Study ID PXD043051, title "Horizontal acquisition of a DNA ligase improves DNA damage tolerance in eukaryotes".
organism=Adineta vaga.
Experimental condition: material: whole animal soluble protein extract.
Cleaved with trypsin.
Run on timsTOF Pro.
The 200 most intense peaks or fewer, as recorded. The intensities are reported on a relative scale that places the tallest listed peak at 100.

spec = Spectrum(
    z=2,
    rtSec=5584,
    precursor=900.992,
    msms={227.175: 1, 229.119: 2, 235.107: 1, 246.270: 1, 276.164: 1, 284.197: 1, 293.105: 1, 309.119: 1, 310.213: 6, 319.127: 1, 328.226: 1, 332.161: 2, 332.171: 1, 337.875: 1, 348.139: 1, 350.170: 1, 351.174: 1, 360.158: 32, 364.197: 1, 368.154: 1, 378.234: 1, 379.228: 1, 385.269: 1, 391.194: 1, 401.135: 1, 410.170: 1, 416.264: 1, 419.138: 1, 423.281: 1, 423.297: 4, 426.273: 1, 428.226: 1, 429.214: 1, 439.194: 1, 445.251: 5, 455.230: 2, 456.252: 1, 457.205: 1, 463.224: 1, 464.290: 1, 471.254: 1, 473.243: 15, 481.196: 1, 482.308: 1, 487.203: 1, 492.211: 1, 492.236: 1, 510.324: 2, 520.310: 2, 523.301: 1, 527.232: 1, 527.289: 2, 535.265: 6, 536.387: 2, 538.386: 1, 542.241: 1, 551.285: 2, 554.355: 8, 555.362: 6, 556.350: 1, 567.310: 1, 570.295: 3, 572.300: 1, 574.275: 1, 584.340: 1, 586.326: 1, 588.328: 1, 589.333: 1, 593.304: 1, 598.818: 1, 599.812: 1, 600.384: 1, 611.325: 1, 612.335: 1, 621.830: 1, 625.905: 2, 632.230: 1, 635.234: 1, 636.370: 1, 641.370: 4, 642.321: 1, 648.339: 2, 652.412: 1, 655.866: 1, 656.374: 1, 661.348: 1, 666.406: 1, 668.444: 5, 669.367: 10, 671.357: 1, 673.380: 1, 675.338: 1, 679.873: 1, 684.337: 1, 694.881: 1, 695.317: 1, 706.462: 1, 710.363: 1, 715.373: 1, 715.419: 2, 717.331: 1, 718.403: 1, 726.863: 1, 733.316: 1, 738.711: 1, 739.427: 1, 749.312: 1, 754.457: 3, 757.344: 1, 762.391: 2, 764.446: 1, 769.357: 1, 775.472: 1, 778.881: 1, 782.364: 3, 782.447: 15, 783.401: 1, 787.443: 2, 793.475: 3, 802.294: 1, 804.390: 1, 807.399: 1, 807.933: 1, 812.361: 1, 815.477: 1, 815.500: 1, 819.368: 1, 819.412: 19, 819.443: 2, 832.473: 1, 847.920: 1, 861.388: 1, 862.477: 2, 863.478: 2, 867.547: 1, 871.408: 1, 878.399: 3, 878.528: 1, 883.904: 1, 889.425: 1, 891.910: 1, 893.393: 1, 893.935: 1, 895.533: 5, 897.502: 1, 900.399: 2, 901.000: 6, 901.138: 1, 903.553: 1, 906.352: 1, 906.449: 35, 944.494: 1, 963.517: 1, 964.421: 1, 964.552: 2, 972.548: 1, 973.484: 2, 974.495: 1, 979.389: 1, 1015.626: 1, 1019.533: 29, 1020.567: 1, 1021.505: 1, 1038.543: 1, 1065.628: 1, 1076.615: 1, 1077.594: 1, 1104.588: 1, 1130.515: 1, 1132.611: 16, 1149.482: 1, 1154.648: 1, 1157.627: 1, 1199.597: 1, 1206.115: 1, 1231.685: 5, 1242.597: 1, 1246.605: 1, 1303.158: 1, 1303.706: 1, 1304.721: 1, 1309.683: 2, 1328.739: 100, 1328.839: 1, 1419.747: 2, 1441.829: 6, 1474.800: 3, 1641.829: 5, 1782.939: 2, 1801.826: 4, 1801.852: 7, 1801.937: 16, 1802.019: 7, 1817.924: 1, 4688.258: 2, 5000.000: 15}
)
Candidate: IDMLPVLLSGNLC(+57.02)SLR - 0.99
PTMs: carbamidomethylation on C13
Formula: C78H137N21O23S2
Theoretical neutral mass: 1799.9638 Da
Intensity explained: 57%
Matched peaks:
m/z 535.265: y4
m/z 648.339: y5
m/z 762.391: y6
m/z 819.412: y7
m/z 906.449: y8
m/z 1019.533: y9
m/z 1132.611: y10
m/z 1231.685: y11
m/z 1328.739: y12
m/z 1441.829: y13
m/z 229.119: b2
m/z 360.158: b3
m/z 473.243: b4
m/z 570.295: b5
m/z 669.367: b6
m/z 782.447: b7
m/z 895.533: b8
m/z 889.425: y8-NH3
m/z 655.866: y12-H2O²⁺
m/z 455.230: b4-H2O
m/z 764.446: b7-H2O
m/z 964.552: b9-H2O
m/z 332.161: a3
m/z 641.370: a6
m/z 754.457: a7
m/z 227.175: int. LL
m/z 310.213: int. LPV
m/z 423.297: int. LPVL